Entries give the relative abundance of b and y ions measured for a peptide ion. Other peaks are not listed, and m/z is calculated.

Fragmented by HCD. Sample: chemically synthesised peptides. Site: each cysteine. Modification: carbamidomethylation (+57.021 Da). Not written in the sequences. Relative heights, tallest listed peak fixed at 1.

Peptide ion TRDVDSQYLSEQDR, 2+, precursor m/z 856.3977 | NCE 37
175.119 = 0.775 = y1;
258.156 = 0.105 = b2;
290.146 = 0.065 = y2;
373.183 = 0.217 = b3;
418.204 = 0.277 = y3;
472.251 = 0.042 = b4;
483.220 = 0.014 = b8²⁺;
547.247 = 0.089 = y4;
587.278 = 1.000 = b5;
634.279 = 0.260 = y5;
674.310 = 0.064 = b6;
747.363 = 0.192 = y6;
802.369 = 0.213 = b7;
805.874 = 0.063 = y13²⁺;
910.427 = 0.266 = y7;
965.432 = 0.192 = b8;
1038.485 = 0.114 = y8;
1078.516 = 0.126 = b9;
1125.517 = 0.843 = y9;
1165.548 = 0.059 = b10;
1240.544 = 0.241 = y10;
1294.591 = 0.141 = b11;
1339.612 = 0.114 = y11;
1454.639 = 0.134 = y12;
1537.677 = 0.142 = b13

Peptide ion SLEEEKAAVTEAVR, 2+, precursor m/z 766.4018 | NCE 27
175.119 = 0.120 = y1;
201.123 = 0.239 = b2;
274.187 = 0.023 = y2;
330.166 = 0.184 = b3;
345.224 = 0.123 = y3;
459.209 = 0.181 = b4;
472.780 = 0.089 = y9²⁺;
474.267 = 0.063 = y4;
537.301 = 0.090 = y10²⁺;
575.315 = 0.277 = y5;
588.251 = 0.168 = b5;
601.822 = 0.208 = y11²⁺;
629.812 = 0.010 = b12²⁺;
666.344 = 0.501 = y12²⁺;
674.383 = 0.254 = y6;
716.346 = 0.070 = b6;
722.886 = 0.071 = y13²⁺;
745.420 = 0.607 = y7;
787.383 = 0.248 = b7;
816.457 = 1.000 = y8;
858.420 = 0.135 = b8;
944.552 = 0.457 = y9;
957.489 = 0.087 = b9;
1058.536 = 0.026 = b10;
1073.595 = 0.269 = y10;
1187.579 = 0.024 = b11;
1202.638 = 0.165 = y11;
1258.616 = 0.010 = b12;
1331.680 = 0.111 = y12;
1357.685 = 0.024 = b13

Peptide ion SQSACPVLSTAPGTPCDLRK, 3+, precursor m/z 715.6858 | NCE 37
147.113 = 0.137 = y1;
216.098 = 0.616 = b2;
303.130 = 0.135 = b3;
303.214 = 0.061 = y2;
374.167 = 0.063 = b4;
394.708 = 0.091 = y6²⁺;
416.298 = 0.522 = y3;
522.269 = 0.162 = y9²⁺;
531.325 = 0.039 = y4;
534.198 = 0.070 = b5;
691.356 = 0.081 = y5;
730.319 = 0.046 = b7;
788.408 = 0.501 = y6;
806.430 = 0.043 = y15²⁺;
889.456 = 0.061 = y7;
946.477 = 0.163 = y8;
1043.530 = 1.000 = y9;
1114.567 = 0.229 = y10;
1215.615 = 0.135 = y11;
1302.647 = 0.287 = y12;
1415.731 = 0.134 = y13